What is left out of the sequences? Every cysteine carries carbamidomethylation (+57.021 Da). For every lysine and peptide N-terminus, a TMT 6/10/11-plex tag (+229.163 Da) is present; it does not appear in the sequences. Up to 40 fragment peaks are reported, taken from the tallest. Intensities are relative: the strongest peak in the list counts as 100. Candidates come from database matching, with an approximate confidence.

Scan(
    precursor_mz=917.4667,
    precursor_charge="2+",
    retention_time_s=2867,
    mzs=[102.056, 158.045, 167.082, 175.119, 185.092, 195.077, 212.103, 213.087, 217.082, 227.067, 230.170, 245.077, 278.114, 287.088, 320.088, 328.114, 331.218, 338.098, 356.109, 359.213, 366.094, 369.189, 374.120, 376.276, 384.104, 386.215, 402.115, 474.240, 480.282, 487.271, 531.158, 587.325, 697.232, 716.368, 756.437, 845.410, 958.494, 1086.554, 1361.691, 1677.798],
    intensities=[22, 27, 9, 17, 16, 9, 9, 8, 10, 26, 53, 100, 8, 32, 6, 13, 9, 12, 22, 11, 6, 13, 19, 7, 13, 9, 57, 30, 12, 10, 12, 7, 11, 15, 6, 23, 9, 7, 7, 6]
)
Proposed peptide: EDLEELQAQYPNR
Chance of being right: 99%
Modifications: only the fixed ones; Molecular formula: C76[13C]4H125N20[15N]O28; Calculated mass: 1832.9107 Da
Annotation: y(1) +R 175.12; y(3) +PN 386.22; b(1) +E 359.21; b(2) +D 474.24; b(3) +L 587.33; b(4) +E 716.37; b(5) +E 845.41; b(6) +L 958.49; b(7) +Q 1086.55; y(3)-NH3 369.19; a(1) 331.22; immonium E 102.06; whole tag 230.17

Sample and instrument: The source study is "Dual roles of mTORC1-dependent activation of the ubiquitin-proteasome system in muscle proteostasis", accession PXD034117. Species sampled: Mus musculus. The digestion used trypsin. Mass spectrometer: Q Exactive HF.